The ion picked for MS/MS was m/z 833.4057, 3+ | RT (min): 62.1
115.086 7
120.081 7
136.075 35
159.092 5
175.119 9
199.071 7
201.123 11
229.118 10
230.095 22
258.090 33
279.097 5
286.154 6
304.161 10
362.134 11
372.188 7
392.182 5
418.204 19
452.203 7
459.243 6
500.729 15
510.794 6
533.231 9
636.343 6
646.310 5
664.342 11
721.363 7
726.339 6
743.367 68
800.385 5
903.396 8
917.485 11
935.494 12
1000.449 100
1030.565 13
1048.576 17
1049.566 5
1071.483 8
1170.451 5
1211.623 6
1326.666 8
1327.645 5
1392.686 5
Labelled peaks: y1 +R 175.12; y2 +E 304.16; y3 +N 418.20; y4 +N[Deamidated] 533.23; y5 +I 646.31; y6 +P 743.37; y6(2+) 372.19; y7 +C[Carbamidomethyl] 903.40; y7(2+) 452.20; y8 +P 1000.45; y8(2+) 500.73; y9 +A 1071.48; y21(3+) 800.39; b2 +VE 229.12; b6 664.34; b7 +G 721.36; b9 +LT 935.49; b10 +L 1048.58; b12 +YD 1326.67; y6-NH3 726.34; b9-H2O 917.49; b9-H2O(2+) 459.24; b10-H2O 1030.57; a2 201.12; a6 636.34; internal PC[Carbamidomethyl]-CO 230.10; internal PC[Carbamidomethyl] 258.09; internal YD 279.10; internal LYD 392.18; immonium Y 136.08
Likeliest peptide: VEANLHGLTLYDTAPC[Carbamidomethyl]PIN[Deamidated]NER [90%] / VEANLHGLTLYDTAPC[Carbamidomethyl]PINN[Deamidated]ER [5%]
These differ only in where the modification sits.
PTMs: carbamidomethylation on C16 and deamidation on N19
Chemical formula: C107H168N30O37S
Calculated monoisotopic mass: 2497.1907 Da
Protein: DNA damage-regulated autophagy modulator protein 2 (DRAM2, Q6UX65)
Protein's organism: Homo sapiens

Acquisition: The material is from Homo sapiens. Experimental condition: clinical group: histologically normal; time: adult; material: B cells; extract: basic reversed-phase peptide fractionation; method: basic reversed-phase fractionation, LTQ Orbitrap Elite; fraction: 12. Enzyme: trypsin. Method used for fragmentation: HCD.